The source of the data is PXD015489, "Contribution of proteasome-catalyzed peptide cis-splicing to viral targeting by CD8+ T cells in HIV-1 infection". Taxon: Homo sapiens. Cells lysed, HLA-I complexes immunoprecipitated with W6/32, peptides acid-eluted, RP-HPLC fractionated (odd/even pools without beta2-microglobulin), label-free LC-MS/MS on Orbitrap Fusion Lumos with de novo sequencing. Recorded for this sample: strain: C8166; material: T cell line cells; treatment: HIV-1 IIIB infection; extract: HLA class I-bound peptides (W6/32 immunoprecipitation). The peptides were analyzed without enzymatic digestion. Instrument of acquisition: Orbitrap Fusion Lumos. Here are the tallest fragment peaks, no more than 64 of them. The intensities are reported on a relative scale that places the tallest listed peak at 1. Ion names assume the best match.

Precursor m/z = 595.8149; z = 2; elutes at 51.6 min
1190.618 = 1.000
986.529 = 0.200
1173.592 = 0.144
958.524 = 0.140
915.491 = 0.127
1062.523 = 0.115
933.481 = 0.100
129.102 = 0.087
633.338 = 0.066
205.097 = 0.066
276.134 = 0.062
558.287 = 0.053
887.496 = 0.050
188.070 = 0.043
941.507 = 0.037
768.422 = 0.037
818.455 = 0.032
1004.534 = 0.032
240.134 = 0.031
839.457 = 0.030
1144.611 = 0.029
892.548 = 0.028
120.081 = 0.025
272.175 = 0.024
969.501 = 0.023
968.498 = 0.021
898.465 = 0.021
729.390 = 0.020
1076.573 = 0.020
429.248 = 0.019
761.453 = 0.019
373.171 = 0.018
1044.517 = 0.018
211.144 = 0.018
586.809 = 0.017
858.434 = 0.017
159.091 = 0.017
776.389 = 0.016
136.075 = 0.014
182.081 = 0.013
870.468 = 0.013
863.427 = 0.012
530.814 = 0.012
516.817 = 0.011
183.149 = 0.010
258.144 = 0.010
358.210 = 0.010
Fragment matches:
205.10: y1 +W
276.13: y2 +A
633.34: y5 +PLF
818.46: y7 +GK
933.48: y8 +D
1062.52: y9 +E
258.14: b2 +KE
373.17: b3 +D
558.29: b5 +GK
768.42: b7 +PL
915.49: b8 +F
986.53: b9 +A
1044.52: y9-H2O
240.13: b2-H2O
898.47: b8-NH3
969.50: b9-NH3
887.50: a8
586.81: parent-H2O²⁺
1190.62: parent
358.21: PLF internal
429.25: PLFA internal
120.08: imm(F)
159.09: imm(W)
Hits: {"KEDGKPLFAW": "99%"}
Mods: none
Chemical formula: C57H83N13O15
Bonds covered: 7 of 9
Protein: Speriolin-like protein (SPATC1L, Q9H0A9)
Observed mass: 1189.615 Da